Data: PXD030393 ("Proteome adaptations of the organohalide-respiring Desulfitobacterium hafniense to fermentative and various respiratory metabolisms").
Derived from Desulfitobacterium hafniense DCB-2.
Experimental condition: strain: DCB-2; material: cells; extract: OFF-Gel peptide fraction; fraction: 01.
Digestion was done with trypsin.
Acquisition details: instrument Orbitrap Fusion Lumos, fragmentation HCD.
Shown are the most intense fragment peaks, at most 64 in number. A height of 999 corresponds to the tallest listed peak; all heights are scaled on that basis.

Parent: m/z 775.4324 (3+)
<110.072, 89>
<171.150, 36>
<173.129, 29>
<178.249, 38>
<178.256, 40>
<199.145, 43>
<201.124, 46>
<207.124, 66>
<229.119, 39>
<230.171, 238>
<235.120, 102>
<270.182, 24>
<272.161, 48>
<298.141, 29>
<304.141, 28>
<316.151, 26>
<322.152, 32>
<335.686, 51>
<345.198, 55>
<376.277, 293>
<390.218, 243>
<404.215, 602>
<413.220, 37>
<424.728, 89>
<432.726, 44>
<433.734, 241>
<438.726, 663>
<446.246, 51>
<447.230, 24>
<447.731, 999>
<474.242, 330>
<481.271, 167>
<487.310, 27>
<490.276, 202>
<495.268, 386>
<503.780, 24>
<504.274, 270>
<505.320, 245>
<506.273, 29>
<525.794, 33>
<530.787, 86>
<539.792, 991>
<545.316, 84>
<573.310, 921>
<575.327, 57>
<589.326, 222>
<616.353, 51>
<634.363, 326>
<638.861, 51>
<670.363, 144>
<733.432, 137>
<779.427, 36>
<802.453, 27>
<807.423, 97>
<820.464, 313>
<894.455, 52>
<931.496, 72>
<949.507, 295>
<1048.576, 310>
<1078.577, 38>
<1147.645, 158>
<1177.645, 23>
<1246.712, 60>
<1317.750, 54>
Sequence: (+229.16)-DEVPHSIAVVVESVEEK(+229.16)
Certainty: very high, 99%
Other candidates: none in contention
Modifications: a TMT 6/10/11-plex tag on the N-terminus and a TMT 6/10/11-plex tag on K17
Theoretical neutral mass: 2323.2677 Da
Explained intensity: 88%
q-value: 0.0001
What each peak is:
<110.072, 89> [imm(H)]
<171.150, 36> [internal VV-28]
<173.129, 29> [internal SI-28]
<178.249, 38> [?]
<178.256, 40> [?]
<199.145, 43> [internal VV]
<201.124, 46> [internal SI]
<207.124, 66> [internal PH-28]
<229.119, 39> [internal EV]
<230.171, 238> [intact tag]
<235.120, 102> [internal PH]
<270.182, 24> [internal AVV]
<272.161, 48> [internal SIA]
<298.141, 29> [internal VES-18]
<304.141, 28> [internal PHS-18]
<316.151, 26> [internal VES]
<322.152, 32> [internal PHS]
<335.686, 51> [?]
<345.198, 55> [b(1)]
<376.277, 293> [y(1)]
<390.218, 243> [?]
<404.215, 602> [b(5)^2]
<413.220, 37> [?]
<424.728, 89> [?]
<432.726, 44> [?]
<433.734, 241> [?]
<438.726, 663> [b(6)-18^2]
<446.246, 51> [a(2)]
<447.230, 24> [?]
<447.731, 999> [b(6)^2]
<474.242, 330> [b(2)]
<481.271, 167> [?]
<487.310, 27> [y(2)-18]
<490.276, 202> [?]
<495.268, 386> [b(7)-18^2]
<503.780, 24> [?]
<504.274, 270> [b(7)^2]
<505.320, 245> [y(2)]
<506.273, 29> [internal PHSIA]
<525.794, 33> [?]
<530.787, 86> [b(8)-18^2]
<539.792, 991> [b(8)^2]
<545.316, 84> [a(3)]
<573.310, 921> [b(3)]
<575.327, 57> [?]
<589.326, 222> [b(9)^2]
<616.353, 51> [y(3)-18]
<634.363, 326> [y(3)]
<638.861, 51> [b(10)^2]
<670.363, 144> [b(4)]
<733.432, 137> [y(4)]
<779.427, 36> [a(5)]
<802.453, 27> [y(5)-18]
<807.423, 97> [b(5)]
<820.464, 313> [y(5)]
<894.455, 52> [b(6)]
<931.496, 72> [y(6)-18]
<949.507, 295> [y(6)]
<1048.576, 310> [y(7)]
<1078.577, 38> [b(8)]
<1147.645, 158> [y(8)]
<1177.645, 23> [b(9)]
<1246.712, 60> [y(9)]
<1317.750, 54> [y(10)]